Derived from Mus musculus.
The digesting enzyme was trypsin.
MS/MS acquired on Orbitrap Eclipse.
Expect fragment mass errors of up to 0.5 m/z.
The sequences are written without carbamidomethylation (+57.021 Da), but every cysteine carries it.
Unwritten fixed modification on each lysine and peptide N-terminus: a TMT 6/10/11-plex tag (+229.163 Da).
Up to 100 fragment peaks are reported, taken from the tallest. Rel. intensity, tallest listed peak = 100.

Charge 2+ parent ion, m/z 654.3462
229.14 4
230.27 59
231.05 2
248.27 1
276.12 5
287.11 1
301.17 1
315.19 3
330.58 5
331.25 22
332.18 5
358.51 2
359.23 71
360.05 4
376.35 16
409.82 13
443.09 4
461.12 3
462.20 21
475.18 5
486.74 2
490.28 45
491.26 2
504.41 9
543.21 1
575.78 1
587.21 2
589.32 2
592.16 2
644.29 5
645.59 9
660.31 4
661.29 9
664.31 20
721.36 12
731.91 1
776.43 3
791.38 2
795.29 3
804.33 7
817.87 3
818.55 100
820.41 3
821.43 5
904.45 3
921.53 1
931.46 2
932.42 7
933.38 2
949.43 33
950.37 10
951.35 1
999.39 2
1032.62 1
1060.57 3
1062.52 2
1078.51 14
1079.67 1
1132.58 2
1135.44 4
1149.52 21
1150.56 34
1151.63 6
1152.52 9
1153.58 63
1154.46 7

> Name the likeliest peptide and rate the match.
EMPGCQK - 99%

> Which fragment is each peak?
376.35,y1
504.41,y2
664.31,y3
721.36,y4
818.55,y5
409.82,y5 2+
949.43,y6
475.18,y6 2+
359.23,b1
490.28,b2
587.21,b3
644.29,b4
804.33,b5
331.25,a1
462.20,a2
776.43,a5
904.45,a6
645.59,prec-H2O 2+
360.05,b1 isotope
491.26,b2 isotope
950.37,y6 isotope

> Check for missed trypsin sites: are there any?
The peptide contains none.

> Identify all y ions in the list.
y1, y2, y3, y4, y5 and y6.